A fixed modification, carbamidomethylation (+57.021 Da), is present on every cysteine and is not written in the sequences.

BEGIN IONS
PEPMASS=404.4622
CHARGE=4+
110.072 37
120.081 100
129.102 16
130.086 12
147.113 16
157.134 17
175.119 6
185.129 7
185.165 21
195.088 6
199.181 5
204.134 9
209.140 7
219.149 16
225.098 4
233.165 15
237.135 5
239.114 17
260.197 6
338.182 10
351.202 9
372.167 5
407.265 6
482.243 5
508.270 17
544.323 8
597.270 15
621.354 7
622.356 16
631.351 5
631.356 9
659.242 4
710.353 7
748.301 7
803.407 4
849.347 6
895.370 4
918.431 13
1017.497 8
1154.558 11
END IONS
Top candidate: LFVTHVDGDSHFLK
Posterior probability: 0.99
Alternative assignments: none in contention
Mods: none; Elemental formula: C75H111N19O21; Monoisotopic mass: 1613.8202 Da; Precursor mass error: -0.3 ppm; Intensity explained: 64%; Bond coverage: 9 of 13; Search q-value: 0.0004; Neutral mass: 1613.820 Da; Residues whose order the peaks leave open: L1-T4, G8-D9
Peak labels: 147.113 y1 | 260.197 y2 | 407.265 y3 | 204.134 y3^2+ | 544.323 y4 | 631.356 y5 | 803.407 y7 | 918.431 y8 | 1017.497 y9 | 1154.558 y10 | 129.102 y1-H2O | 130.086 y1-NH3 | 233.165 a2 | 209.140 internal HV-CO | 225.098 internal SH | 237.135 internal HV | 239.114 internal TH | 338.182 internal VTH | 372.167 internal SHF | 110.072 immonium H | 120.081 immonium F

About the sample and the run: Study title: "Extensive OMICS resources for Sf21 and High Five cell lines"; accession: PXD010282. The study's record names Spodoptera frugiperda and Trichoplusia ni. enzyme=trypsin. The software merged each recognised isotope cluster into one peak at charge 1.